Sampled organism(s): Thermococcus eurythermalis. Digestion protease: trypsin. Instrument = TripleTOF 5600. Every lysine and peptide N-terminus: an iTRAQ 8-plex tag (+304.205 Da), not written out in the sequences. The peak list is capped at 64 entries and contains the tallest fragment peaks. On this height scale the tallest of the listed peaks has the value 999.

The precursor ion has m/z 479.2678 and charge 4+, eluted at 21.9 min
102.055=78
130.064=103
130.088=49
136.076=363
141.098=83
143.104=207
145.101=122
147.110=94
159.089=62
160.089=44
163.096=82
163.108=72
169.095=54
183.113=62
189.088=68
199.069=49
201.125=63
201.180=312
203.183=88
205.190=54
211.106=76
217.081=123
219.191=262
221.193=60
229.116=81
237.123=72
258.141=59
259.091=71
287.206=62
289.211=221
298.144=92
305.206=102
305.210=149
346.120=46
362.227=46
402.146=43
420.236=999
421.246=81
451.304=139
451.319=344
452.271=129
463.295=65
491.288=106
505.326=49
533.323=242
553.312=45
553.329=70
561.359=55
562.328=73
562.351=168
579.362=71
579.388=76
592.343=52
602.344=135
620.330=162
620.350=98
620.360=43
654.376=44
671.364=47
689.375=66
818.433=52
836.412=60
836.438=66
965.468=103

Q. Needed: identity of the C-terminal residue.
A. Residue: lysine (K).

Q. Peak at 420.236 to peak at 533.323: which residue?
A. The difference is 113.087, which corresponds to leucine or isoleucine (L/I), residue mass 113.084.

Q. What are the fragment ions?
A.
102.06 imm(E)
420.24 b1
451.32 y1
505.33 a2
533.32 b2
562.35 y2-NH3
579.39 y2
602.34 b3-H2O
620.36 b3
689.38 b4-H2O
818.43 b5-H2O
836.44 b5
965.47 b6

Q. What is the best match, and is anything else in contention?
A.
* DLSSEEVSALQK (confidence 99%)

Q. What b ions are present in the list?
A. b1, b2, b3, b5 and b6.

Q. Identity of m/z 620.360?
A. The ion b3 gives the peak at m/z 620.360; it corresponds to the first 3 residues (DLS), charge 1+.

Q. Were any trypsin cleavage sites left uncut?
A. It has none.

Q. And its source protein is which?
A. IFT52 GIFT domain-containing protein (TEU_09575, A0A097QVQ7), residues 593 to 604.